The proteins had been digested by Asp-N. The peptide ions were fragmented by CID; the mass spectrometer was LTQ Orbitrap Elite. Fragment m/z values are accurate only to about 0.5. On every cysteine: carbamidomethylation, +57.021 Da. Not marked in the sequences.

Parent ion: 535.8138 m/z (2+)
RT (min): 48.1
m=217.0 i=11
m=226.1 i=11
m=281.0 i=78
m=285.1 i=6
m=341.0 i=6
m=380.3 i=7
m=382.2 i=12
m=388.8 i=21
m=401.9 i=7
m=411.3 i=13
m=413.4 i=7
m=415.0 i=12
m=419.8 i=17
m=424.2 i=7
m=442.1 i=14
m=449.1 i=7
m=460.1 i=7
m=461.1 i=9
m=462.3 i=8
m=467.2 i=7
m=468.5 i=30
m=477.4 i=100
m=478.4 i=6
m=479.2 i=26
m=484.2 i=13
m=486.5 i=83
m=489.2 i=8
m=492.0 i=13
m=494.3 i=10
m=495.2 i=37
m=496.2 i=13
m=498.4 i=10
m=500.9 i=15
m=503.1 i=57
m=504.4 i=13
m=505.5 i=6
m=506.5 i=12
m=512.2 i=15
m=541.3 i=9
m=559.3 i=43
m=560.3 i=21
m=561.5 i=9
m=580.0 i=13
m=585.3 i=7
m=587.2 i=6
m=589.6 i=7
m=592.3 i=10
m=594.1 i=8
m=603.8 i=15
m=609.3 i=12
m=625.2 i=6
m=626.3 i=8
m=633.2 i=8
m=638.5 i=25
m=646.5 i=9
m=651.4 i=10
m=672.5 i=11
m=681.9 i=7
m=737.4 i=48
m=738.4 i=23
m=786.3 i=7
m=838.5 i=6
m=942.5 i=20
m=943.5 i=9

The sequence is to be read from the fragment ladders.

The precursor m/z of 535.8138 at charge 2+ translates to a neutral mass of 1069.613 Da.

Reading from the C-terminal end, the y series starts at water plus a proton (19.018):
y 559.3: +540.3 = residues left unassigned
y 672.5: +113.2 = L/I
y 786.3: +113.8 = N
y 942.5: +156.2 = maybe R, or G + V; order not shown
Interval from the last y ion to the full peptide (MH+): 128.1 = K/Q

The b series goes from the N-terminus, and its starting value is a proton (1.007):
b 285.1: +284.1 = maybe F + H, or H + M(+15.99), or K/Q + R; order not shown
b 512.2: +227.1 = maybe A + R, or K/Q + V, or L/I + N; order not shown
b 609.3: +97.1 = P
b 737.4: +128.1 = K/Q
b 838.5: +101.1 = T
What is left from the last b ion to MH+ less water: 214.1 = maybe D + V, or L/I + T; order not shown

From these steps alone: (K/Q)[gap 156.2]NLP(K/Q)T[gap 214.1]. Any L could be I.

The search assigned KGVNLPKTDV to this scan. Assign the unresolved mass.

GV accounts for the 156.2 gap (calc. 156.090).
DV accounts for the 214.1 gap (calc. 214.095).
Calculated mass 1069.613 Da; observed 1069.613 Da.

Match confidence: high
Labelled peaks: 477.4 (b9++), 737.4 (b7+), 559.3 (y5+), 495.2 (b5-NH3+), 738.4 (b7+ iso1), 560.3 (y5+ iso1), 942.5 (y9+), 512.2 (b5+), 496.2 (b5-NH3+ iso1), 609.3 (b6+), 382.2 (b4-NH3+), 672.5 (y6+), 592.3 (b6-NH3+), 494.3 (b5-H2O+), 943.5 (y9+ iso1), 541.3 (y5-H2O+), 786.3 (y7+), 838.5 (b8+), 285.1 (b3+)